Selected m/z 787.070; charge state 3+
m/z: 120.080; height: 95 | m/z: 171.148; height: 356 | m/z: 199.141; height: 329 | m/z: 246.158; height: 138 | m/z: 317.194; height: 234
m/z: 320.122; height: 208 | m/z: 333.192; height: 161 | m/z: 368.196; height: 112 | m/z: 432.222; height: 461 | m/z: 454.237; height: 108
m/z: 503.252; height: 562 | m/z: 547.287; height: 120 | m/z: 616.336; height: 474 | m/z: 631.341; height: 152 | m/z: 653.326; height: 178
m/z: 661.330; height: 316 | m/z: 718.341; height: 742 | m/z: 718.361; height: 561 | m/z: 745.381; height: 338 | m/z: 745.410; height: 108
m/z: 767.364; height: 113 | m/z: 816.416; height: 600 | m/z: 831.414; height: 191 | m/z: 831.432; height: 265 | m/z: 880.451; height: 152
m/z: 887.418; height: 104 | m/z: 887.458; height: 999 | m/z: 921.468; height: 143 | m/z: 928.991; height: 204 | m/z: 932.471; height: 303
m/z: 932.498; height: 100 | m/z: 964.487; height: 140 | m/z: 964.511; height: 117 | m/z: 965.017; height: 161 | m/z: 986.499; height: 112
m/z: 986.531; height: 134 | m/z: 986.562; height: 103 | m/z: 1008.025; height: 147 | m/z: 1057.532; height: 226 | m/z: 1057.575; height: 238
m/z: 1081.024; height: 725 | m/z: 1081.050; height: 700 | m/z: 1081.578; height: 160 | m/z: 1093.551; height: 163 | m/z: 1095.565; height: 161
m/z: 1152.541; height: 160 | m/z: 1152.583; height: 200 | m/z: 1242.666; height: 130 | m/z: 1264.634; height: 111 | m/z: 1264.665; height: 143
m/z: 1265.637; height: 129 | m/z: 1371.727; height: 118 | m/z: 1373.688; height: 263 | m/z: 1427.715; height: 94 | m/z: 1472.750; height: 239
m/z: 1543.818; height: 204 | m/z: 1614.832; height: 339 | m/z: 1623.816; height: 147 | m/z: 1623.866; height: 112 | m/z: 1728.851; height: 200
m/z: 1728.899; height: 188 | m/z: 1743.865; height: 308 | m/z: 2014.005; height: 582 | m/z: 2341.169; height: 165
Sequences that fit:
#1 VVFGDILDEEGKAVAAELADAAR: 0.90
Modified residues: none; Chemical formula: C103H167N27O36; Calculated monoisotopic mass: 2358.2067 Da; Share of listed intensity explained: 58%; Backbone bonds with an ion: 16 of 22; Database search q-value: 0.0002; Measured neutral mass: 2358.188 Da; Order not shown by the fragments: G4-D5, L7-E9, G11-K12, A22-R23
Labelled peaks: y9 = 887.46 | y21²⁺ = 1081.05 | y8 = 816.42 | y20 = 2014.01 | y5 = 503.25 | y6 = 616.34 | y4 = 432.22 | a2 = 171.15 | b16 = 1614.83 | y7 = 745.38 | b2 = 199.14 | b17 = 1743.87 | b13 = 1373.69 | b14 = 1472.75 | y11 = 1057.58 | y3 = 317.19 | b21²⁺ = 1057.53 | int. FGD = 320.12 | b18²⁺ = 928.99 | b15 = 1543.82 | y17 = 1728.90 | b19²⁺ 13C = 965.02 | b6 = 631.34 | y18²⁺ = 921.47 | y2 = 246.16 | y10 = 986.53 | y13 = 1242.67 | y14 = 1371.73 | b19²⁺ = 964.51 | imm F = 120.08

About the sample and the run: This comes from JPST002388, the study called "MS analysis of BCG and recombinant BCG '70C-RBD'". The sample was digested using trypsin. Analysis was carried out on TripleTOF 5600.